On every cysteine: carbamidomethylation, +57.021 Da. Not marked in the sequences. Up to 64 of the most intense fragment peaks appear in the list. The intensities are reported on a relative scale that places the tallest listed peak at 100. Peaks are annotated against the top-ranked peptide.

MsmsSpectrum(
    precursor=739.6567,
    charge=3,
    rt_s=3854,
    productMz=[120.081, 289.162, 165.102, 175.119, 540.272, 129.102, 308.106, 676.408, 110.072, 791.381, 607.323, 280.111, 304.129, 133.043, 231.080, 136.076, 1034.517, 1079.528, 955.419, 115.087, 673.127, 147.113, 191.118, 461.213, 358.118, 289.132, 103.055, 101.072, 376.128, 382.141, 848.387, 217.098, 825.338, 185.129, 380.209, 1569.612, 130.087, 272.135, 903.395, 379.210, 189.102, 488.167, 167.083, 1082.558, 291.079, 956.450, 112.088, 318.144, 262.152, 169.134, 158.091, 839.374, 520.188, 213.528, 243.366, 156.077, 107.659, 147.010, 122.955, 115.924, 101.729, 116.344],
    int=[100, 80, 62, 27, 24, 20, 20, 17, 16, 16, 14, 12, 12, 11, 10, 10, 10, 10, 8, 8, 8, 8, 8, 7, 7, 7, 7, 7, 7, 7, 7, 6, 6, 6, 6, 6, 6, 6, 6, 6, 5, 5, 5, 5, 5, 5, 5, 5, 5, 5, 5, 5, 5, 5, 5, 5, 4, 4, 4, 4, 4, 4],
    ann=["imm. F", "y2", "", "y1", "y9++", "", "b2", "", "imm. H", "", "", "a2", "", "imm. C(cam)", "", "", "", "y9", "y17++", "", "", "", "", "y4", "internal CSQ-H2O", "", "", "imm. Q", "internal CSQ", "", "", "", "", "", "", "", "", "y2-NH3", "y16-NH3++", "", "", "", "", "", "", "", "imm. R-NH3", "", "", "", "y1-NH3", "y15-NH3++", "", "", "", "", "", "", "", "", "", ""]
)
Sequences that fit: {"FCSQCGSPVDHRVPEGDNR": "90%"}
Formula: C89H137N31O32S2
Bond coverage: 5 of 18
Protein: NUDIX domain protein (L490_3789, A0ABR4RAH8)
Location: 18-36
Precursor neutral mass: 2215.948 Da
Stretches of unproven order: F1-C2, S3-D10, H11-E15, G16-D17

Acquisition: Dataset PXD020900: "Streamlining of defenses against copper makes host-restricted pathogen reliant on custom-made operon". The material is from Bordetella bronchiseptica. The sample: material: cells; medium: Stainer-Scholte medium. The enzyme used for digestion was trypsin. Data were collected on Q Exactive.